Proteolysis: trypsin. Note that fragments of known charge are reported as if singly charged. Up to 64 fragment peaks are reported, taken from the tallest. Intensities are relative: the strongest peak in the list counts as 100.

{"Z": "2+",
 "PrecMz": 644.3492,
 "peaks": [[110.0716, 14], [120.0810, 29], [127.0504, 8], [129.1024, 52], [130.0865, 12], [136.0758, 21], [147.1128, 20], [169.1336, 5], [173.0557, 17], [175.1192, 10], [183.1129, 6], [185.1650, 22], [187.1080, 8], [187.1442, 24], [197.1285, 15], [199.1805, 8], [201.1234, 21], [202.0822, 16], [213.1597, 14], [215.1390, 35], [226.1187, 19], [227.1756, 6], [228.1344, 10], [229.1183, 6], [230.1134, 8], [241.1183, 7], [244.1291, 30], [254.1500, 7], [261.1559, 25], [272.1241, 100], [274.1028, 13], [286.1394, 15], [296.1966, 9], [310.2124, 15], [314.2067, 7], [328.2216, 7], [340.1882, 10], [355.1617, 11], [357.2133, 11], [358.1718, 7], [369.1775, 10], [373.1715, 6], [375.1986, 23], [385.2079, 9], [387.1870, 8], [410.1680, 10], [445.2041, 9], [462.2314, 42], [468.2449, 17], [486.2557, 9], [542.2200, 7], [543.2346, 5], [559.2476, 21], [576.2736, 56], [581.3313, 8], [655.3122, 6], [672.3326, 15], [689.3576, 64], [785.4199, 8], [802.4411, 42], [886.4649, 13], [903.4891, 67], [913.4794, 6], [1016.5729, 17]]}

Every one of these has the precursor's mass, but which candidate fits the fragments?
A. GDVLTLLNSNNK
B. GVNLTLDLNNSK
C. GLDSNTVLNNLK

The answer is A. Matched b and y ions by option: 13 for A, 2 for B and 3 for C.

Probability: 99%
Fragment matches:
129.10: y1-H2O
130.09: y1-NH3
147.11: y1
173.06: b2
185.17: internal VL-CO
187.14: internal LT-CO
197.13: internal LT-H2O
199.18: internal LL-CO
202.08: internal NS
213.16: internal VL
215.14: internal LT
227.18: internal LL
228.13: internal LN
244.13: a3
261.16: y2
272.12: b3
296.20: internal VLT-H2O
310.21: internal LTL-H2O
314.21: internal VLT
328.22: internal LTL
357.21: a4
358.17: y3-NH3
375.20: y3
385.21: b4
445.20: y4-NH3
462.23: y4
468.24: b5-H2O
486.26: b5
559.25: y5-NH3
576.27: y5
581.33: b6-H2O
672.33: y6-NH3
689.36: y6
785.42: y7-NH3
802.44: y7
886.46: y8-NH3
903.49: y8
1016.57: y9